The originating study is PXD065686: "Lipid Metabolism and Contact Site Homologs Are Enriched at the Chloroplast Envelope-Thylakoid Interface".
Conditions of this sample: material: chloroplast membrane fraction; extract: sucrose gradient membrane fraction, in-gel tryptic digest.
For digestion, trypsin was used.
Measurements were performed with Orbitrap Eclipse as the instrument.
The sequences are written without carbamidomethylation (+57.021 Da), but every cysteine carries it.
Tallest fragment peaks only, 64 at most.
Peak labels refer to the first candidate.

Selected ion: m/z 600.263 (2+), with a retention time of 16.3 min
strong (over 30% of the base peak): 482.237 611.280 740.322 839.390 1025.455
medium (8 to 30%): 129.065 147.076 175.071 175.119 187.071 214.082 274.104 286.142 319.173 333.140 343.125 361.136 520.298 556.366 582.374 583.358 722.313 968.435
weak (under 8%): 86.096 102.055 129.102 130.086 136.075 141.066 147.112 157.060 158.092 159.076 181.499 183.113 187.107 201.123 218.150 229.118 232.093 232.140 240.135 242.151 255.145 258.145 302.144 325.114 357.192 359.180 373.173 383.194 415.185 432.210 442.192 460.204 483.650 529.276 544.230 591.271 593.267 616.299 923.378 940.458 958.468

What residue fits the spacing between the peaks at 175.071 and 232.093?
Taking the difference yields 57.022, in agreement with glycine (G), residue mass 57.021.

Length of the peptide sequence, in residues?
Length: 11 residues.

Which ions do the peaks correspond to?
  175.119 y1
  232.140 y2
  319.173 y3
  482.237 y4
  611.280 y5
  740.322 y6
  839.390 y7
  968.435 y8
  1025.455 y9
  175.071 b2
  232.093 b3
  361.136 b4
  460.204 b5
  158.092 y1-NH3
  302.144 y3-NH3
  593.267 y5-H2O
  722.313 y6-H2O
  157.060 b2-H2O
  214.082 b3-H2O
  343.125 b4-H2O
  442.192 b5-H2O
  147.076 a2
  333.140 a4
  432.210 a5
  159.076 int. GE-CO
  187.071 int. GE
  201.123 int. EV-CO
  229.118 int. EV
  274.104 int. SGE
  286.142 int. GEV
  373.173 int. SGEV
  415.185 int. GEVE
  102.055 E immonium
  136.075 Y immonium

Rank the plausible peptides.
#1 SSGEVEEYSGR: 99%

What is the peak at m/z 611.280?
m/z 611.280 = y5; the last 5 residues (EYSGR), charge 1+.

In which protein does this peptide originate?
indole-3-pyruvate monooxygenase (KIW84_031067, A0A9D5AZU3, Pisum sativum), residues 132 to 142.

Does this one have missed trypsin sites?
Zero missed sites.